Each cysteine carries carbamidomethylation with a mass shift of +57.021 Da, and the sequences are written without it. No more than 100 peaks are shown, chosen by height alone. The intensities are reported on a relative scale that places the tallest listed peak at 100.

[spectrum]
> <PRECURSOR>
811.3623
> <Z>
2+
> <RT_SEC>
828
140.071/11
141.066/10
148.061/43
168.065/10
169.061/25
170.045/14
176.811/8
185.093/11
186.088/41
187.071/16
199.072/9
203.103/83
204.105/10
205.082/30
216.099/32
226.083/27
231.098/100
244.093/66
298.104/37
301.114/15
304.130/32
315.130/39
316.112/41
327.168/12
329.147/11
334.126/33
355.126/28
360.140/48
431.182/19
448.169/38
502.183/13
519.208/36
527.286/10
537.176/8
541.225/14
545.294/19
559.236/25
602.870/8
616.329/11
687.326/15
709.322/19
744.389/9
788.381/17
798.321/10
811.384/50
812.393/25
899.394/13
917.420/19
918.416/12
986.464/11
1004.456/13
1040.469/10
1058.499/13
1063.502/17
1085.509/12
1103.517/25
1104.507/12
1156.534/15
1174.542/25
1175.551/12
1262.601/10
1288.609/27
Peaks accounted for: y1 +E = 148.061 | y2 +G = 205.082 | y3 +E = 334.126 | y4 +N = 448.169 | y5 +A = 519.208 | y10 = 1063.502 | y12 +AQ = 1262.601 | b2 +TE = 231.098 | b3 +E = 360.140 | b4 +A = 431.182 | b5 +Q = 559.236 | b6 +K = 687.326 | b7 +T = 788.381 | b8 +E = 917.420 | b9 +S = 1004.456 | b10 +V = 1103.517 | b11 +A = 1174.542 | b12 +N = 1288.609 | b13 2+ +E = 709.322 | y2-H2O = 187.071 | y3-H2O = 316.112 | y5-NH3 = 502.183 | b5-H2O = 541.225 | b8-H2O = 899.394 | b9-H2O = 986.464 | b10-H2O = 1085.509 | b11-H2O = 1156.534 | a2 = 203.103 | int(AN) = 186.088 | int(NE-CO) = 216.099 | int(NE-H2O) = 226.083 | int(NE) = 244.093 | int(NEG) = 301.114 | int(ANE) = 315.130 | int(EAQ) = 329.147 | a2 M+1 = 204.105 | b8 M+1 = 918.416 | b11 M+1 = 1175.551
Candidate peptides:
#1 TEEAQKTESVANEGE (secure, 99%)
Mods: none | Elemental formula: C64H104N18O31 | Calculated mass: 1620.7115 Da | Share of listed intensity explained: 73% | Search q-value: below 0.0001 | Protein: High mobility group nucleosome-binding domain-containing protein 3 (HMGN3, Q3ZBV4) | Position in protein: 86-100 | Protein's organism: Bos taurus | Precursor neutral mass: 1620.710 Da

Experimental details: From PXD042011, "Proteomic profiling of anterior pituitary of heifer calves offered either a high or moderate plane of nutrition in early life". Sampled organism(s): Bos taurus. Sample conditions: material: anterior pituitary; treatment: high plane of nutrition; time: 21 weeks of age. Cleavage enzyme: trypsin. Peptides were fragmented with HCD and the spectra were recorded on Q Exactive HF.